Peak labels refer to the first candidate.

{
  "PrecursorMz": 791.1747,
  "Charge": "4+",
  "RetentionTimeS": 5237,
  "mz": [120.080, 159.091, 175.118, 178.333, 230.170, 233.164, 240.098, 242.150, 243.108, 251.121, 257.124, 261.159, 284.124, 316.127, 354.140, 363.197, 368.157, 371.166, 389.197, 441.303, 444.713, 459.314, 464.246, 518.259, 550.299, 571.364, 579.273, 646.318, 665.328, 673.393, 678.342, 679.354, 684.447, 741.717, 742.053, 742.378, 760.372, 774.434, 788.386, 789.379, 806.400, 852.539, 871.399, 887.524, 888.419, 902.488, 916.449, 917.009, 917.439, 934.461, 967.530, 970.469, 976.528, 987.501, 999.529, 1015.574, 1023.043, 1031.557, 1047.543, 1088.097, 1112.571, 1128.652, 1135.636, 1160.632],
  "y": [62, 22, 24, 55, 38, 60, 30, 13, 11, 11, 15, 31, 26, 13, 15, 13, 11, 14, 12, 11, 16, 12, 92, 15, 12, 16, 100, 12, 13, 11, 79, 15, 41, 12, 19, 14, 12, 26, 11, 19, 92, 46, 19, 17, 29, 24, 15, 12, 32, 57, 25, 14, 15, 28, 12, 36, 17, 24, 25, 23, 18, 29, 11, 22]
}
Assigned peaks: 175.118 is y1, 363.197 is y3, 464.246 is y4, 579.273 is y5, 678.342 is y6, 806.400 is y7, 934.461 is y8, 1047.543 is y9, 1160.632 is y10, 917.009 is y13²⁺, 967.530 is y14²⁺, 1031.557 is y15²⁺, 1088.097 is y16²⁺, 261.159 is b2, 518.259 is b4, 646.318 is b5, 760.372 is b6, 888.419 is b7, 987.501 is b8, 788.386 is y7-H2O, 789.379 is y7-NH3, 916.449 is y8-H2O, 917.439 is y8-NH3, 1023.043 is y15-NH3²⁺, 871.399 is b7-NH3, 970.469 is b8-NH3, 233.164 is a2, 242.150 is int(LQ), 243.108 is int(QN), 257.124 is int(QQ), 316.127 is int(WE), 371.166 is int(QQN), 441.303 is int(TK(+229.16)-H2O), 459.314 is int(TK(+229.16)), 774.434 is int(TK(+229.16)WE), 120.080 is immonium F, 159.091 is immonium W, 230.170 is cleaved tag
Best hit: FLEQQNQVLQTK(+229.16)WELLQQVDTSTR - 0.99
PTMs: a TMT 6/10/11-plex tag on K12; Chemical formula: C137[13C]4H226N37[15N]O44; Error: -0.7 ppm; Intensity explained: 68%; Protein: Keratin, type II cytoskeletal 1 (KRT1, P04264); Organism: Homo sapiens; Neutral mass: 3160.670 Da; Residues the ladder does not order: F1-L2, E3-Q4, K12-E14, S22-T23

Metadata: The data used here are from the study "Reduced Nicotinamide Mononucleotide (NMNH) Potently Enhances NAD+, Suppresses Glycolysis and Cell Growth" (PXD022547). Sample: Homo sapiens. Experimental condition: material: cultured cells. Digestion of the proteins employed trypsin. Which instrument and fragmentation? Orbitrap Fusion Lumos and HCD.